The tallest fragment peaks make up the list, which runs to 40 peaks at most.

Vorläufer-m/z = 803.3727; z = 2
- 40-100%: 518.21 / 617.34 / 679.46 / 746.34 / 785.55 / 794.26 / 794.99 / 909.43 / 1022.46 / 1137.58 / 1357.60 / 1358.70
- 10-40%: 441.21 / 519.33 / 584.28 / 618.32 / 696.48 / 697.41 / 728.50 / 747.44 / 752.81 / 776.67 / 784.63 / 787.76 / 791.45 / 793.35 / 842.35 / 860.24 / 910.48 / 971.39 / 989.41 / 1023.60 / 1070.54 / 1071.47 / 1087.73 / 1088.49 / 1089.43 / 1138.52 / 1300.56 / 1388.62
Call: TFGYDLYEVGQDAK
How sure: firm, 99%
Modifications: none; Molecular formula: C73H104N16O25; Calculated monoisotopic mass: 1604.7359 Da; Error: -3.1 ppm; Share of listed intensity explained: 82%; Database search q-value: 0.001; Taxon: Borreliella burgdorferi
Peak labels: y5 518.21 | y6 617.34 | y7 746.34 | y8 909.43 | y9 1022.46 | y10 1137.58 | y11 1300.56 | y12 1357.60 | y12²⁺ 679.46 | y13²⁺ 752.81 | b5 584.28 | b6 697.41 | b7 860.24 | b8 989.41 | b9 1088.49 | b12 1388.62 | b7-H2O 842.35 | b8-H2O 971.39 | b9-H2O 1070.54 | a4 441.21 | p-H2O²⁺ 794.26 | y5+i 519.33 | y6+i 618.32 | y7+i 747.44 | y8+i 910.48 | y9+i 1023.60 | b9-H2O+i 1071.47 | b9+i 1089.43 | y10+i 1138.52 | y12+i 1358.70

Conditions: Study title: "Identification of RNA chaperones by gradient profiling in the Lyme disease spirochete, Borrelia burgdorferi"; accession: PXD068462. Organism: Borreliella burgdorferi. The digest was prepared with trypsin. The measurements used LTQ Orbitrap Velos as the mass spectrometer and CID for fragmentation. Expect fragment mass errors of up to 0.5 m/z.